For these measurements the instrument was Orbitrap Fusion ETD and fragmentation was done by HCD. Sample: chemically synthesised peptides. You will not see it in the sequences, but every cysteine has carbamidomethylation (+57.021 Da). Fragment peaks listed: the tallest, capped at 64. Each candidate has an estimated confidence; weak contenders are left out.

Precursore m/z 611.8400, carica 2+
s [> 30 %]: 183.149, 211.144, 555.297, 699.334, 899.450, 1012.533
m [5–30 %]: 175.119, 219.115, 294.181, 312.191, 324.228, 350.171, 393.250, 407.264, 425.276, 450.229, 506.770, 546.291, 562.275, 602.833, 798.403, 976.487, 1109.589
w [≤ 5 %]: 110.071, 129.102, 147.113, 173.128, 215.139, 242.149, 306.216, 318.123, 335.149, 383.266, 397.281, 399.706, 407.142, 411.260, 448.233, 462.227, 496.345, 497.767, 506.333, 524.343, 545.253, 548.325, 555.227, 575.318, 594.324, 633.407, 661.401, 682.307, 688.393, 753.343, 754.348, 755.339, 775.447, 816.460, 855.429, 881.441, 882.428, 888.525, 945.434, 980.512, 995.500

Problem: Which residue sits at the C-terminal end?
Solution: Arginine, i.e. R.

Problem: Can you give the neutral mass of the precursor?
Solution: 1221.665 Da, where the mass equals 2 times (m/z − 1.00728).

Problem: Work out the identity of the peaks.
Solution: 110.071 Imm-H, 175.119 y1, 183.149 a2, 211.144 b2, 215.139 internal IT, 294.181 internal PIT-H2O, 306.216 b3-H2O, 312.191 internal PIT, 318.123 y2-NH3, 324.228 b3, 335.149 y2, 350.171 y5 2+, 397.281 a4, 399.706 y6 2+, 407.264 b4-H2O, 411.260 internal PITV, 425.276 b4, 448.233 y3, 450.229 y7 2+, 496.345 a5, 497.767 y8-H2O 2+, 506.333 b5-H2O, 506.770 y8 2+, 524.343 b5, 545.253 y4-NH3, 546.291 y9-H2O 2+, 548.325 internal PITVH, 555.297 y9 2+, 562.275 y4, 602.833 precursor-H2O 2+, 633.407 a6, 661.401 b6, 682.307 y5-NH3, 699.334 y5, 775.447 b7, 798.403 y6, 881.441 y7-H2O, 882.428 y7-NH3, 888.525 b8, 899.450 y7, 995.500 y8-NH3, 1012.533 y8, 1109.589 y9

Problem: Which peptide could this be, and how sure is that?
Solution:
  LPITVHNICR (99%)

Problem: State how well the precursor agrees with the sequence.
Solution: +0.2 ppm, based on a calculated m/z of 611.8399.